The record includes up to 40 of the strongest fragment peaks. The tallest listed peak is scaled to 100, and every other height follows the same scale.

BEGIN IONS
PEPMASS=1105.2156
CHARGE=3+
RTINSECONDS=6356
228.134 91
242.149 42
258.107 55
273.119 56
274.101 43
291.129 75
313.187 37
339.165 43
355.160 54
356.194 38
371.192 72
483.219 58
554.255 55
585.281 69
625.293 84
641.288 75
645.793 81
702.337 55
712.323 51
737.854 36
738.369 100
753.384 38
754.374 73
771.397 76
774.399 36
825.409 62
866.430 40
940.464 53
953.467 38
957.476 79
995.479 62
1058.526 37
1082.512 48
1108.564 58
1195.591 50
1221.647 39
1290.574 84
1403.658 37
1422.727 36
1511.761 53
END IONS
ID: QVQTSGGLWTECIAQLSPEQQAAIQELLNSA (prob. 90%)
Modifications: none | Molecular formula: C142H229N39O50S | Calculated monoisotopic mass: 3312.6296 Da | Explained intensity: 61% | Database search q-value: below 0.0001 | Protein: Importin-5 (IPO5, O00410) | Taxon: Homo sapiens
Interpreted peaks: b2+ 228.13 | internal QL 242.15 | internal EQ 258.11 | y3-H2O+ 273.12 | y3-NH3+ 274.10 | y3+ 291.13 | internal IAQ 313.19 | b3-NH3+ 339.17 | internal PEQ 355.16 | b3+ 356.19 | internal IQE 371.19 | internal PEQQ 483.22 | internal PEQQA 554.26 | internal PEQQAA 625.29 | b7-NH3+ 641.29 | b8-H2O+ 753.38 | b8-NH3+ 754.37 | b8+ 771.40 | y7+ 774.40 | b9+ 957.48 | b10+ 1058.53 | b12+ 1290.57 | b13+ 1403.66 | y14+ 1511.76

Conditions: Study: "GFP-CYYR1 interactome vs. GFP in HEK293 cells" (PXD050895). The biological source of the sample is Homo sapiens. Proteolytic enzyme: trypsin. Spectra from Q Exactive HF-X, fragmentation method HCD.